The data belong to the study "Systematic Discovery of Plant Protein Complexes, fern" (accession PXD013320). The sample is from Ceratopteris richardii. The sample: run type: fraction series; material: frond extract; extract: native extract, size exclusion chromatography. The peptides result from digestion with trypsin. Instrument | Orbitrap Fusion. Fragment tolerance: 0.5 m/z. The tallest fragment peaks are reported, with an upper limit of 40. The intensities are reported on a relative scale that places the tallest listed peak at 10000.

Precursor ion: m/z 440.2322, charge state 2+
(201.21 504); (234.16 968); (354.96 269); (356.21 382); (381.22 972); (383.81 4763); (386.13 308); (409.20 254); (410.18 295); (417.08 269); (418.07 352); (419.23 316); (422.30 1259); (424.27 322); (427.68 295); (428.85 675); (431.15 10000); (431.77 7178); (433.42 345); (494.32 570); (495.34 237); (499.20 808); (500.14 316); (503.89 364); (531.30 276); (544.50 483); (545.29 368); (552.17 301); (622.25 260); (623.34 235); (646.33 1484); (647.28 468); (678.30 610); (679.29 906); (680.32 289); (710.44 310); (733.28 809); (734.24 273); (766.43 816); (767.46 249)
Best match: [Acetyl]-ASGQLFSK
Conf.: 50%
Alternatives: [Acetyl]-ASGQIFSK (50%)
Leucine and isoleucine cannot be told apart here.
Measured neutral mass: 878.450 Da
Annotation for the first candidate: 201.21 (b2), 234.16 (y2), 381.22 (y3), 383.81 (y7²⁺), 386.13 (b4), 431.15 (p-H2O²⁺), 494.32 (y4), 495.34 (y4 iso1), 499.20 (b5), 500.14 (b5 iso1), 646.33 (b6), 647.28 (b6 iso1), 679.29 (y6), 680.32 (y6 iso1), 733.28 (b7), 734.24 (b7 iso1), 766.43 (y7), 767.46 (y7 iso1)